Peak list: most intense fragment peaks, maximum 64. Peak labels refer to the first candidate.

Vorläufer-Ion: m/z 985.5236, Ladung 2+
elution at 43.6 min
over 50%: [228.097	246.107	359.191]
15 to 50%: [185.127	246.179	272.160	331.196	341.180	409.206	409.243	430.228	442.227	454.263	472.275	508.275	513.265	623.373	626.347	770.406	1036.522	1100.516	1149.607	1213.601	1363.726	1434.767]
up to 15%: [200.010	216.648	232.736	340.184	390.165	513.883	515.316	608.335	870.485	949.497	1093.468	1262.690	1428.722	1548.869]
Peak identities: 246.179: y2, 409.243: y3, 623.373: y5, 770.406: y6, 1100.516: y9, 1213.601: y10, 246.107: b3, 359.191: b4, 472.275: b5, 949.497: y8-64, 1036.522: y9-64, 1149.607: y10-64, 1262.690: y11-64, 1434.767: y13-64, 228.097: b3-18, 341.180: b4-18, 454.263: b5-18, 626.347: b7-18, 331.196: a4, 185.127: internal AI, 272.160: internal SAI
Putative peptide: SSAILATILSNEM[Oxidation]TLYVK (99%)
Mods: oxidation on M13
Calculated monoisotopic mass: 1969.0442 Da
Precursor error: -5.9 ppm
Backbone bonds with an ion: 9 of 17
Protein match: Ferritin, Dps family protein (Fjoh_2320, A5FHH9)
Measured neutral mass: 1969.033 Da
Order not fixed by the main ion series: S1-A3, A6-I8, S10-E12, T14-L15, V17-K18

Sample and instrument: Sample organism: Flavobacterium johnsoniae UW101. Sample details: strain: UW101; material: soluble fraction; extract: SDS-PAGE gel bands, trypsin digest. Proteins were digested with trypsin. The measurements were made on Orbitrap Fusion Lumos.